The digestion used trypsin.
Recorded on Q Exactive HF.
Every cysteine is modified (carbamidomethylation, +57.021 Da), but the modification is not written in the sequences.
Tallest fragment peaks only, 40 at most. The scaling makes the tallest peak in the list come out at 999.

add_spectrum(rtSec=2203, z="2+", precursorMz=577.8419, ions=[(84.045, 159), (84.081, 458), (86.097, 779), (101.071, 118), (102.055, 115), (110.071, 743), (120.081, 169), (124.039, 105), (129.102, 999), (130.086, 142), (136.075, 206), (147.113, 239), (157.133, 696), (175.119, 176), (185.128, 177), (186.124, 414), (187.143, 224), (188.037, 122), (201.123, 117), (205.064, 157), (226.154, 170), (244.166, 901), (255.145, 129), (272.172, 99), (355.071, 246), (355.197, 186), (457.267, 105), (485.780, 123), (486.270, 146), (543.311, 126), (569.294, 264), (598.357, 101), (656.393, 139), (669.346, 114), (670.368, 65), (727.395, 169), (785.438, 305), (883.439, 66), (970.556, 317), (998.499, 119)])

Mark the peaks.
147.113 -> y1 | 244.166 -> y2 | 543.311 -> y5 | 656.393 -> y6 | 785.438 -> y7 | 457.267 -> y8++ | 970.556 -> y9 | 485.780 -> y9++ | 185.128 -> b2 | 129.102 -> y1-H2O | 130.086 -> y1-NH3 | 226.154 -> y2-H2O | 355.197 -> y3-H2O | 157.133 -> a2 | 186.124 -> int. GK | 84.045 -> imm E-H2O | 84.081 -> imm K-NH3 | 86.097 -> imm L/I | 102.055 -> imm E

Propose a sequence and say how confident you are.
1) AIGKELGIEPK, probability 0.99

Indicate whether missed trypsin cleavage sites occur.
After K4; 1 in total.

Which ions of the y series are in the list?
y1, y2, y5, y6, y7, y8 and y9.

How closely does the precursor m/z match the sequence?
Error -1.2 ppm vs. calculated m/z 577.8426.